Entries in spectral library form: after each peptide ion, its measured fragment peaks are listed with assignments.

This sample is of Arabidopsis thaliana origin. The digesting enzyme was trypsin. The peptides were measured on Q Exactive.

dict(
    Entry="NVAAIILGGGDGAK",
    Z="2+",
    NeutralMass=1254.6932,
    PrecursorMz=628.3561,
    peak_list={327.179: 115, 356.190: (380, "b4"), 469.274: (155, "b5"), 497.288: 62, 504.245: (154, "y6"), 557.304: 116, 561.264: (639, "y7"), 582.363: (73, "b6"), 592.359: 205, 618.861: 189, 645.354: 461, 674.348: (528, "y8"), 742.389: 282, 787.444: (618, "y9"), 811.489: 302, 856.481: 197, 898.526: 177, 900.520: (376, "y10"), 927.516: 129, 971.556: (418, "y11"), 1027.564: 363, 1042.589: (999, "y12")}
)
How sure: 99%